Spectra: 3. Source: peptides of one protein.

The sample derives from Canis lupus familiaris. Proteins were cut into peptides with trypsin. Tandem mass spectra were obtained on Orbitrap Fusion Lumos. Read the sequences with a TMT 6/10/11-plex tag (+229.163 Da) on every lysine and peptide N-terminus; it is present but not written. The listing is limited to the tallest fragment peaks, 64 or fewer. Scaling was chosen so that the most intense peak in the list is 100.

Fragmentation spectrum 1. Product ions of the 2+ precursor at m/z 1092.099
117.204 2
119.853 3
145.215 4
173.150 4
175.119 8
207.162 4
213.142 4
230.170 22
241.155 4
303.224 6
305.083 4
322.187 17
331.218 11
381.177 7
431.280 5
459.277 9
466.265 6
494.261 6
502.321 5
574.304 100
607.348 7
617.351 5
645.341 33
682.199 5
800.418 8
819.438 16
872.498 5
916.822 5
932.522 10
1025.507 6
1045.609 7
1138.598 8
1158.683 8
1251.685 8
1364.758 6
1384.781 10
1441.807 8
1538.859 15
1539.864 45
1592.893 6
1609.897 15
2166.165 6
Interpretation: TQDAPGPELILPASIEFR
Match probability: 99%
Peak identities: 175.119 = y1; 322.187 = y2; 819.438 = y7; 932.522 = y8; 1045.609 = y9; 1158.683 = y10; 1384.781 = y12; 1441.807 = y13; 1538.859 = y14; 1609.897 = y15; 331.218 = b1; 459.277 = b2; 574.304 = b3; 645.341 = b4; 1025.507 = b8; 1138.598 = b9; 1251.685 = b10; 1364.758 = b11; 303.224 = a1; 431.280 = a2; 381.177 = int(PGPE); 494.261 = int(PGPEL); 607.348 = int(PGPELI); 230.170 = intact tag

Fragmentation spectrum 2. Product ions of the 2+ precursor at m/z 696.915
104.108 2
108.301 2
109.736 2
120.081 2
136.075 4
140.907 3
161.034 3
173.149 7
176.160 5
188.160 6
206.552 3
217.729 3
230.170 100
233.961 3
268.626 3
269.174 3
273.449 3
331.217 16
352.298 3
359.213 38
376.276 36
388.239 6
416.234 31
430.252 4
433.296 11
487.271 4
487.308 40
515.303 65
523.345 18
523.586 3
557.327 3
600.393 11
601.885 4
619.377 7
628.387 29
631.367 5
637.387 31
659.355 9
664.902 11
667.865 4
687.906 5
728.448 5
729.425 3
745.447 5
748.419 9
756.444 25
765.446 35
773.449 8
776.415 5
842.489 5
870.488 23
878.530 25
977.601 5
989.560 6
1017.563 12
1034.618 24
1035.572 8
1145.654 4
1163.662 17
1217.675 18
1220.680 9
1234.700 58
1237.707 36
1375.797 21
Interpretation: EGVIQNFK
Match probability: 99%
Peak identities: 376.276 = y1; 523.345 = y2; 637.387 = y3; 765.446 = y4; 878.530 = y5; 977.601 = y6; 1034.618 = y7; 359.213 = b1; 416.234 = b2; 515.303 = b3; 628.387 = b4; 756.444 = b5; 870.488 = b6; 1017.563 = b7; 619.377 = y3-18; 748.419 = y4-17; 331.217 = a1; 388.239 = a2; 487.308 = a3; 600.393 = a4; 728.448 = a5; 842.489 = a6; 989.560 = a7; 687.906 = precursor-18^2; 120.081 = Imm-F; 230.170 = intact tag

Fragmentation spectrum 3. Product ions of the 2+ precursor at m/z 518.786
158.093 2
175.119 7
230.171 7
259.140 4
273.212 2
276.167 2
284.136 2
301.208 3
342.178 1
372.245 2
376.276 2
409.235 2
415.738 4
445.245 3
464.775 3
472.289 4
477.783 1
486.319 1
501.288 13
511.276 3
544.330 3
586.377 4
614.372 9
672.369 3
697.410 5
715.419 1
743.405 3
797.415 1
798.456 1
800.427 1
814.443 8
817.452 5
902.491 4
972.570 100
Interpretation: AAELM[Oxidation]TR
Match probability: 99%
Peak identities: 175.119 = y1; 276.167 = y2; 301.208 = b1; 372.245 = b2; 501.288 = b3; 614.372 = b4; 158.093 = y1-17; 259.140 = y2-17; 472.289 = y4-64; 672.369 = y6-64; 697.410 = b5-64; 798.456 = b6-64; 273.212 = a1; 586.377 = a4; 230.171 = intact tag

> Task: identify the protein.
Afadin (AFDN, A0A8C0RDW1).